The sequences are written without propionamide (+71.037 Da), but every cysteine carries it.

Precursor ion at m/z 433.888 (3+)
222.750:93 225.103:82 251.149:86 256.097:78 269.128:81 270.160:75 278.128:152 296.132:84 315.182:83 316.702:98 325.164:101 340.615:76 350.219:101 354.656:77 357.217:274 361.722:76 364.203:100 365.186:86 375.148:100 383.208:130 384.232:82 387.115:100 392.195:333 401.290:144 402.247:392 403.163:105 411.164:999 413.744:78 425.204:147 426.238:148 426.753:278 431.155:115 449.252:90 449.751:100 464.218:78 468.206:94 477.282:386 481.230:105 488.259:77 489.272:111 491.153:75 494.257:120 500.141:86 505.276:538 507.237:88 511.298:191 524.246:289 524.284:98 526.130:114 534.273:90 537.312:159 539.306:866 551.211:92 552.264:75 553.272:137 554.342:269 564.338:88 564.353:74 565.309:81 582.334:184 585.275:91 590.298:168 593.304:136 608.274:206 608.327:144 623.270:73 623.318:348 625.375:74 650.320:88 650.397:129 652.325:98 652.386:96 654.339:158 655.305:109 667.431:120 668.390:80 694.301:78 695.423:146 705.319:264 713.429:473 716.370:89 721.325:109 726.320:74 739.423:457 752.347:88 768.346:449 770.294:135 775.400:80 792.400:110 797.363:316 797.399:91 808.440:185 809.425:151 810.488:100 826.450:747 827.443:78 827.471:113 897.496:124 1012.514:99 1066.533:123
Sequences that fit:
1. ICDASSLHQVR (99%)
PTMs: only the fixed ones; Share of listed intensity explained: 22%; Bonds covered: 7 of 10; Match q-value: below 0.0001; Organism: Homo sapiens; Peptide ends: one end was not made by the enzyme
Assigned peaks:
y4^2: 270.160
y3: 402.247
b3: 403.163
y8^2: 449.252
y8^2 iso1: 449.751
y4: 539.306
y10-NH3^2: 585.275
y5: 652.386
y6: 739.423
y7-H2O: 808.440
y7-NH3: 809.425
y7: 826.450
y8: 897.496
y9: 1012.514

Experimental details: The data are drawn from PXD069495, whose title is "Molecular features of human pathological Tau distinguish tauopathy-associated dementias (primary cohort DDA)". In terms of species, the sample is from Homo sapiens. Conditions of this sample: material: cerebral cortex; clinical group: chronic traumatic encephalopathy; extract: sarkosyl-insoluble fraction. The protein sample was treated with trypsin for digestion. Data acquired on timsTOF Pro.